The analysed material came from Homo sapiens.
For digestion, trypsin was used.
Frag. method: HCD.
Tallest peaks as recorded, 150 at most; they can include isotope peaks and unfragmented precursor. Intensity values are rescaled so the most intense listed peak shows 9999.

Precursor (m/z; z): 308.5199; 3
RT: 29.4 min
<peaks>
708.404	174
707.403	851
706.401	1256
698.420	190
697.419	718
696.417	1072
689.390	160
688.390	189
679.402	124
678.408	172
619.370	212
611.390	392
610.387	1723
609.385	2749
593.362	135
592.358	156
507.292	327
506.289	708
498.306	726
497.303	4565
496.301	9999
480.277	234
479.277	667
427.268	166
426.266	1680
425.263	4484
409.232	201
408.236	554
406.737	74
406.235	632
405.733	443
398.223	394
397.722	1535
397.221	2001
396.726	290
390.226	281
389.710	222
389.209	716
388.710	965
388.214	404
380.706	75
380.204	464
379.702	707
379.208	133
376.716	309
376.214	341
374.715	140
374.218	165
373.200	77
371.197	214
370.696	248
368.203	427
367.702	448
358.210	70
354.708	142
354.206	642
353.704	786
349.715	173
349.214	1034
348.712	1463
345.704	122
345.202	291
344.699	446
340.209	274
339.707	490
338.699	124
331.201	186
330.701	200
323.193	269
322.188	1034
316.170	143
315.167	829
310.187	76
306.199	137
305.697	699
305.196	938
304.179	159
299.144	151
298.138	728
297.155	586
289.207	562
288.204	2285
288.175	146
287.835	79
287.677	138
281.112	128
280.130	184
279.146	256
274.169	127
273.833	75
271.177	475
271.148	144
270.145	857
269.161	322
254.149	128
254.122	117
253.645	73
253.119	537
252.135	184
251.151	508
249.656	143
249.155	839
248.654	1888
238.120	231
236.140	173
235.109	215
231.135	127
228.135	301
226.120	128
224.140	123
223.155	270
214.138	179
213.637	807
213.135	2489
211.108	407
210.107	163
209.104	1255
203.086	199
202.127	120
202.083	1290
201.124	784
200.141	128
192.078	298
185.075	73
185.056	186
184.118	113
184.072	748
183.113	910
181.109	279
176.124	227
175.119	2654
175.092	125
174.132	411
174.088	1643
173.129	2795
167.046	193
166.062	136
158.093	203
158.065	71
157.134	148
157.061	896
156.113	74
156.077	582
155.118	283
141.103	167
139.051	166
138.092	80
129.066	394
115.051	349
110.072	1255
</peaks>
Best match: INSLAHLR [firm]
Modified residues: none
Elemental formula: C40H70N14O11
Calculated mass: 922.5348 Da
Mass error: +3.3 ppm
Protein match: Serine/threonine-protein kinase pim-1 (PIM1, P11309)
Taxon: Homo sapiens
Precursor neutral mass: 922.538 Da
Order not fixed by the main ion series: none
Interpreted peaks: 175.119: y1; 288.204: y2; 425.263: y3; 213.135: y3++; 496.301: y4; 248.654: y4++; 609.385: y5; 305.196: y5++; 696.417: y6; 348.712: y6++; 405.733: y7++; 228.135: b2; 315.167: b3; 158.093: y1-NH3; 271.177: y2-NH3; 408.236: y3-NH3; 479.277: y4-NH3; 592.358: y5-NH3; 678.408: y6-H2O; 339.707: y6-H2O++; 396.726: y7-H2O++; 397.221: y7-NH3++; 211.108: b2-NH3; 297.155: b3-H2O; 298.138: b3-NH3; 200.141: a2; 173.129: internal SL-CO; 174.088: internal NS-CO; 181.109: internal AH-CO; 183.113: internal SL-H2O; 184.072: internal NS-H2O; 201.124: internal SL; 202.083: internal NS; 209.104: internal AH; 223.155: internal HL-CO; 251.151: internal HL; 322.188: internal LAH; 110.072: imm(H); 174.132: internal SL-CO isotope; 175.092: internal NS-CO isotope; 176.124: y1 isotope; 184.118: internal SL-H2O isotope; 185.075: internal NS-H2O isotope; 202.127: internal SL isotope; 203.086: internal NS isotope; 210.107: internal AH isotope; 213.637: y3++ isotope; 214.138: y3++ 2nd isotope; 249.155: y4++ isotope; 249.656: y4++ 2nd isotope; 289.207: y2 isotope; 299.144: b3-NH3 isotope; 305.697: y5++ isotope; 306.199: y5++ 2nd isotope; 316.170: b3 isotope; 323.193: internal LAH isotope; 340.209: y6-H2O++ isotope; 349.214: y6++ isotope; 349.715: y6++ 2nd isotope; 397.722: y7-NH3++ isotope; 398.223: y7-NH3++ 2nd isotope; 426.266: y3 isotope; 427.268: y3 2nd isotope; 480.277: y4-NH3 isotope; 497.303: y4 isotope; 498.306: y4 2nd isotope; 610.387: y5 isotope; 611.390: y5 2nd isotope; 697.419: y6 isotope; 698.420: y6 2nd isotope